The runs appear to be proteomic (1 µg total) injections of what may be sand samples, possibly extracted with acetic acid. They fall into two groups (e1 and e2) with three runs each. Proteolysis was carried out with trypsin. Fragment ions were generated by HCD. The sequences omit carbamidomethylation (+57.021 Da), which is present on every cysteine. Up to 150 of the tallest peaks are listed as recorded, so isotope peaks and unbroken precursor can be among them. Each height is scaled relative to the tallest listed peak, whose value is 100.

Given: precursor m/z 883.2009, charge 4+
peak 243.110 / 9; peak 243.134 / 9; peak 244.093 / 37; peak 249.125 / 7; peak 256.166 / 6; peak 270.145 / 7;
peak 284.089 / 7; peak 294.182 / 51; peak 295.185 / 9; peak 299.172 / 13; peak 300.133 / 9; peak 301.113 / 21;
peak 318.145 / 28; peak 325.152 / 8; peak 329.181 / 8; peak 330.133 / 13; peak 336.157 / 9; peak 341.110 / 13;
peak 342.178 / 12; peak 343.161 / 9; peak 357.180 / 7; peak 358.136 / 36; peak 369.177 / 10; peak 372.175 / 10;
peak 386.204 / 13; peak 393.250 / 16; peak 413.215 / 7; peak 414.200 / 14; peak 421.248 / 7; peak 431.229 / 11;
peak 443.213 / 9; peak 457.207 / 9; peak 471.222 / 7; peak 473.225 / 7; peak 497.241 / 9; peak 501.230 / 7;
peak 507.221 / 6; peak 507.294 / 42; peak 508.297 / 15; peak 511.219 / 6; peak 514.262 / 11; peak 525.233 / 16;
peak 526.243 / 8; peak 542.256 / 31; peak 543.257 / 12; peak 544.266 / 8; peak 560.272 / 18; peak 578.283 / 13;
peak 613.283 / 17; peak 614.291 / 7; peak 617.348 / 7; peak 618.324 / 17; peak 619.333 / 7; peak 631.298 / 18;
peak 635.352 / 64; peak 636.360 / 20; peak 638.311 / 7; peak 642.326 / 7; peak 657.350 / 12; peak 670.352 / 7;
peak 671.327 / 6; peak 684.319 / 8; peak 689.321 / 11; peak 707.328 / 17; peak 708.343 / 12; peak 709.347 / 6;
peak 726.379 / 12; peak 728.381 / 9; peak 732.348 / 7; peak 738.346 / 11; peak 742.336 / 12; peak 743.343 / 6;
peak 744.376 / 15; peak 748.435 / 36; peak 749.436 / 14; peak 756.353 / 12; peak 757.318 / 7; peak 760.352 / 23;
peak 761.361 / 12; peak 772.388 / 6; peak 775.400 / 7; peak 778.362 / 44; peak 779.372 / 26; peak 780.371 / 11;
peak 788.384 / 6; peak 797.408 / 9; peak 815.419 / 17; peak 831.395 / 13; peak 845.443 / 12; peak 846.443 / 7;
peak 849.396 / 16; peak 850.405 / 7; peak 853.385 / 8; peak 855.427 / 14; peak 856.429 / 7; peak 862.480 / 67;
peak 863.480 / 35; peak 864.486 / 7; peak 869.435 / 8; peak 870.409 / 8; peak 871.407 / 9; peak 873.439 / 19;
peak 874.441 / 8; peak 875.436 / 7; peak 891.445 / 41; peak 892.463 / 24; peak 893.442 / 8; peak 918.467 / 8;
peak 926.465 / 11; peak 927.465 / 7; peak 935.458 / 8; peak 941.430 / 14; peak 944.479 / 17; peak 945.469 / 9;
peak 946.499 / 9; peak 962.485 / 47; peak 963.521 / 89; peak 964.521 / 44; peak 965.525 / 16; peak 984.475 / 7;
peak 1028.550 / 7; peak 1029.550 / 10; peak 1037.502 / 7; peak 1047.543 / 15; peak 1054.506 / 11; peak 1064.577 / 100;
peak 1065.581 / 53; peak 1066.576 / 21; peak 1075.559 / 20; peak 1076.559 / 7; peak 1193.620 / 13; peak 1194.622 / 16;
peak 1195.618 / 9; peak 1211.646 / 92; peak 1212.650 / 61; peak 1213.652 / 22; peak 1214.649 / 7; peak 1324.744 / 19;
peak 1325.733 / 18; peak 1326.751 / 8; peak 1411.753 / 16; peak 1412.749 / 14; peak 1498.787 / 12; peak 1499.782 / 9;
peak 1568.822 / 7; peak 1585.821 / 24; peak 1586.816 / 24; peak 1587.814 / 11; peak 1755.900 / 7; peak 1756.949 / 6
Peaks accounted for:
- 294.182: y2 +FK
- 393.250: y3 +V
- 507.294: y4 +N
- 635.352: y5 +Q
- 748.435: y6 +I
- 862.480: y7 +N
- 963.521: y8 +T
- 1064.577: y9 +T
- 1211.646: y10 +F
- 1411.753: y12 +SL
- 1498.787: y13 +S
- 1585.821: y14 +S
- 336.157: b3 +FST
- 578.283: b5 +LE
- 707.328: b6 +E
- 778.362: b7 +A
- 891.445: b8 +I
- 962.485: b9 +A
- 1075.559: b10 +I
- 618.324: y5-NH3
- 946.499: y8-NH3
- 1047.543: y9-NH3
- 1194.622: y10-NH3
- 318.145: b3-H2O
- 431.229: b4-H2O
- 560.272: b5-H2O
- 689.321: b6-H2O
- 760.352: b7-H2O
- 873.439: b8-H2O
- 944.479: b9-H2O
- 243.110: int. QN
- 243.134: int. LE
- 244.093: int. NE
- 249.125: int. FT
- 256.166: int. AIA
- 299.172: int. AIN
- 301.113: int. DQG
- 325.152: int. NEV-H2O
- 329.181: int. TNI
- 330.133: int. EEA
- 342.178: int. INN
- 343.161: int. NEV
- 358.136: int. NNE
- 372.175: int. LEE
- 386.204: int. QGLS
- 413.215: int. AINN
- 414.200: int. DQGL
- 443.213: int. LEEA
- 457.207: int. NNEV
- 471.222: int. INNE
- 473.225: int. TLEE
- 295.185: y2 iso1
- 508.297: y4 iso1
- 619.333: y5-NH3 iso1
- 636.360: y5 iso1
- 749.436: y6 iso1
- 761.361: b7-H2O iso1
- 779.372: b7 iso1
- 780.371: b7 iso2
- 863.480: y7 iso1
- 864.486: y7 iso2
- 874.441: b8-H2O iso1
- 964.521: y8 iso1
- 965.525: y8 iso2
- 1065.581: y9 iso1
- 1066.576: y9 iso2
- 1076.559: b10 iso1
- 1195.618: y10-NH3 iso1
- 1212.650: y10 iso1
- 1213.652: y10 iso2
- 1214.649: y10 iso3
- 1412.749: y12 iso1
- 1499.782: y13 iso1
- 1586.816: y14 iso1
- 1587.814: y14 iso2
Sequences that fit:
1. FSTLEEAIAINNEVDQGLSSSLFTTNIQNVFK - firm
Chemical formula: C156H245N39O54; Calculated monoisotopic mass: 3528.7624 Da; Mass error: +3.4 ppm; Share of listed intensity explained: 70%; Cleavages seen: 19 of 31; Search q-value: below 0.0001; Measured neutral mass: 3528.774 Da; Residues the ladder does not order: F1-T3, L4-E5, N11-L18, S21-L22, F31-K32